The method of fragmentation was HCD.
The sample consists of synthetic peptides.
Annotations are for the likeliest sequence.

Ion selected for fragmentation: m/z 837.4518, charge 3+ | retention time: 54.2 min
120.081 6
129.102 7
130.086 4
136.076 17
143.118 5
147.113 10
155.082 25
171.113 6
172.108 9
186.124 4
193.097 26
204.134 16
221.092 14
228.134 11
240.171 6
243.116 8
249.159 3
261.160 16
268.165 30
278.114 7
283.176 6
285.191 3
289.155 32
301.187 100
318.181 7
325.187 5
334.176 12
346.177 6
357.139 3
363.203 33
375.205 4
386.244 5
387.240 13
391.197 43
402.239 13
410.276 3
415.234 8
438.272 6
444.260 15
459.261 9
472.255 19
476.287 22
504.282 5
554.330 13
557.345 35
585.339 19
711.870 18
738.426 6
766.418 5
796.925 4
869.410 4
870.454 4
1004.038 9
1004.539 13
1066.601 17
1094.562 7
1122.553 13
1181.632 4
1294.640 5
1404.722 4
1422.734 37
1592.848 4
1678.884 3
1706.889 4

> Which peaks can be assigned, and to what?
y1 +K at 147.113 | y2 +G at 204.134 | y3 +P at 301.187 | y6 +PGV at 554.330 | y11 at 1066.601 | y12 +D at 1181.632 | y15 +PGS at 1422.734 | y15++ at 711.870 | y17 +GL at 1592.848 | y17++ at 796.925 | y18++ +F at 870.454 | y21++ +PGL at 1004.038 | b2 +GY at 221.092 | b3 +I at 334.176 | b4 +G at 391.197 | b5 +L at 504.282 | y1-H2O at 129.102 | y1-NH3 at 130.086 | y2-H2O at 186.124 | y3-H2O at 283.176 | y15-H2O at 1404.722 | a2 at 193.097 | a4 at 363.203 | a5 at 476.287 | internal IG-CO at 143.118 | internal PG at 155.082 | internal IG at 171.113 | internal LF at 261.160 | internal GLP at 268.165 | internal GLF at 318.181 | internal GLPG at 325.187 | internal PGSD at 357.139 | internal GLFG at 375.205 | internal PGLF at 415.234 | internal PGLFG at 472.255 | internal PGLFGL at 585.339 | immonium F at 120.081 | immonium Y at 136.076 | y21++ isotope at 1004.539

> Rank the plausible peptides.
GYIGLPGLFGLPGSDGERGLPGVPGK
ID confidence: 99%

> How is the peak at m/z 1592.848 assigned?
The peak at m/z 1592.848 is y17: the last 17 residues (GLPGSDGERGLPGVPGK), charge 1+.

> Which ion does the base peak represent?
m/z 301.187: y3, the last 3 residues (PGK), charge 1+.

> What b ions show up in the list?
b2, b3, b4 and b5.

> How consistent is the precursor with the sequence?
By calculation the m/z is 837.4516, which means an error of +0.3 ppm.